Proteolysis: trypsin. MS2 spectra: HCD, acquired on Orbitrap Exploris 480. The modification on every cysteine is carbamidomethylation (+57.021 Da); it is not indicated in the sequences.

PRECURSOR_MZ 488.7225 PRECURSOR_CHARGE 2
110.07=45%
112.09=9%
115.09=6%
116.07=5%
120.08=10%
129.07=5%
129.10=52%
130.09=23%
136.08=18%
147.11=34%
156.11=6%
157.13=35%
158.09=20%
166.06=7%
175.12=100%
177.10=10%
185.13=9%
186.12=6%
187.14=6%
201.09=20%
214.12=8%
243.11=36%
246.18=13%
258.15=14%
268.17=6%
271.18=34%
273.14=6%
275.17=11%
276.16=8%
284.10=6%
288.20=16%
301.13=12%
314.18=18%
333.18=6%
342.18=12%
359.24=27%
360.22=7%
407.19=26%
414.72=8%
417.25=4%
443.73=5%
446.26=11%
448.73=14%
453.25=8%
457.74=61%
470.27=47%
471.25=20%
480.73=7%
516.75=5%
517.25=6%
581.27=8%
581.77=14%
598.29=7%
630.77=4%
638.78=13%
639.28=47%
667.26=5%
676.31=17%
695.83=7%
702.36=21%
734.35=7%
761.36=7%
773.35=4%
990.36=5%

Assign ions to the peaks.
147.11 -> y1; 276.16 -> y2; 333.18 -> y3; 446.26 -> y4; 676.31 -> y6; 407.19 -> y7(2+); 301.13 -> b2; 129.10 -> y1-18; 130.09 -> y1-17; 258.15 -> y2-18; 273.14 -> a2; 110.07 -> immonium H; 136.08 -> immonium Y

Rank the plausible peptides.
YHDDLGEK (confident, 99%)

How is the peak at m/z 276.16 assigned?
The m/z 276.16 peak is y2, meaning the last 2 residues (EK), charge 1+.

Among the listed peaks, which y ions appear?
y1, y2, y3, y4, y6 and y7.